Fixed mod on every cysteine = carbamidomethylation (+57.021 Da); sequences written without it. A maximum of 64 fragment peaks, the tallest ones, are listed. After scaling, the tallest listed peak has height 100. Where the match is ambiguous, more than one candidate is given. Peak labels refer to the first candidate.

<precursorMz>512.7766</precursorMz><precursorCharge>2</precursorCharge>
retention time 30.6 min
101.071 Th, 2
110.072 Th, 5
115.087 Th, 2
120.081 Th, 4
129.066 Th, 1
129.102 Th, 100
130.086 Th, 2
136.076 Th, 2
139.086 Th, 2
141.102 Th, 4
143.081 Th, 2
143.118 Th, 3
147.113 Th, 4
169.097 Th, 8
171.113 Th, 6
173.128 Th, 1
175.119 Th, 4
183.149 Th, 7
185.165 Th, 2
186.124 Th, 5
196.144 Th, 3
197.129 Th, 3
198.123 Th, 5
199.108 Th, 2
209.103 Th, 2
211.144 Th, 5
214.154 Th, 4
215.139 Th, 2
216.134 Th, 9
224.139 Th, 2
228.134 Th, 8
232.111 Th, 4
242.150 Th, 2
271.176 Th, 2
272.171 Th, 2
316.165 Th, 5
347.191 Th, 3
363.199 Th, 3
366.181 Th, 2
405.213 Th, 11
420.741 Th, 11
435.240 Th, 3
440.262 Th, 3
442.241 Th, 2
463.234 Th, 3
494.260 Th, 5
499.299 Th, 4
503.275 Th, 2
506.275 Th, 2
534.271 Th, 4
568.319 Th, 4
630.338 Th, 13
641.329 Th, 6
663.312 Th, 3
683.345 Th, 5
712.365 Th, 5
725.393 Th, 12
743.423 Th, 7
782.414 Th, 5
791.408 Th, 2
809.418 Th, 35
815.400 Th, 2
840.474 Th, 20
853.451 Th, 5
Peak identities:
mz,ion
147.113,y(1) +K
347.191,y(3) +AE
494.260,y(4) +F
641.329,y(5) +F
712.365,y(6) +A
809.418,y(7) +P
405.213,y(7)^2
216.134,b(2) +SK
129.102,y(1)-H2O
130.086,y(1)-NH3
791.408,y(7)-H2O
198.123,b(2)-H2O
199.108,b(2)-NH3
316.165,int(PAF)
366.181,int(AFF)
463.234,int(PAFF)
534.271,int(PAFFA)
663.312,int(PAFFAE)
120.081,immonium F
Possible peptides:
- SKPAFFAEK [99%]
PTMs: none; Formula: C49H73N11O13; Monoisotopic mass: 1023.5389 Da; Share of listed intensity explained: 51%; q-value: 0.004; From protein: Annexin A1 (ANXA1, P04083); Protein's organism: Homo sapiens; Specificity: one end was not made by the enzyme; Residues the ladder does not order: S1-K2, A7-E8

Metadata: The sample originates from Homo sapiens. Sample conditions: material: tumor tissue; clinical group: adamantinomatous craniopharyngioma. Protein digestion was performed with trypsin. Setup: Q Exactive Plus, HCD.